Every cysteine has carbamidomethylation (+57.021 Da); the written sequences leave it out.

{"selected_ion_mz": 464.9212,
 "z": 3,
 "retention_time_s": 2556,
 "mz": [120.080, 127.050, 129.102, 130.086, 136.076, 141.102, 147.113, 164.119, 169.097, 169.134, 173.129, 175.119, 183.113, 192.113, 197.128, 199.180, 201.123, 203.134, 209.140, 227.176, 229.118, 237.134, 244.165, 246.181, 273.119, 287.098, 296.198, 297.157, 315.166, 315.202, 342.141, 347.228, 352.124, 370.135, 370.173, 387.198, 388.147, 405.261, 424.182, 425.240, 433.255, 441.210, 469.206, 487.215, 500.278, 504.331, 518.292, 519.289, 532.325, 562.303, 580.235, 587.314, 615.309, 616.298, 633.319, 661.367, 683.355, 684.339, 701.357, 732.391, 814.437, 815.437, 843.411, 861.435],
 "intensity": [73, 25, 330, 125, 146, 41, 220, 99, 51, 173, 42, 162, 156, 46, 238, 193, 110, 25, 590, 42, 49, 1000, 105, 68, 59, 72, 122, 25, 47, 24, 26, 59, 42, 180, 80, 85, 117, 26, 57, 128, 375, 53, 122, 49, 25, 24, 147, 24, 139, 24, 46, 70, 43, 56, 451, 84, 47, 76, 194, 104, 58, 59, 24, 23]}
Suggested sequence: HVPVVEVN[Deamidated]GNTVK (confidence 0.99)
Mods: deamidation on N8; Formula: C61H101N17O20; Error: +0.6 ppm; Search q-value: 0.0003; Organism: Treponema denticola; Observed mass: 1391.742 Da; Residues whose order the peaks leave open: H1-V2, P3-V4, G9-N10
Explained peaks: 129.102 (y1-H2O) | 130.086 (y1-NH3) | 147.113 (y1) | 169.134 (int VP-CO) | 173.129 (int TV-CO) | 183.113 (int TV-H2O) | 197.128 (int VP) | 201.123 (int TV) | 209.140 (a2) | 229.118 (int VE) | 237.134 (b2) | 246.181 (y2) | 273.119 (int GNT) | 287.098 (int N[Deamidated]GN) | 296.198 (int VPV) | 297.157 (int NTV-H2O) | 315.166 (int NTV) | 347.228 (y3) | 388.147 (int N[Deamidated]GNT) | 405.261 (a4) | 425.240 (int PVVE) | 433.255 (b4) | 500.278 (y5-H2O) | 504.331 (a5) | 518.292 (y5) | 532.325 (b5) | 615.309 (y6-H2O) | 616.298 (y6-NH3) | 633.319 (y6) | 661.367 (b6) | 732.391 (y7) | 861.435 (y8)

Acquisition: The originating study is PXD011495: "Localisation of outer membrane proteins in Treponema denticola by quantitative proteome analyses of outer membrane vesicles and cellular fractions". organism=Treponema denticola ATCC 35405. Conditions of this sample: strain: ATCC 35405. Digestion was done with trypsin. Mass spectrometer: Q Exactive.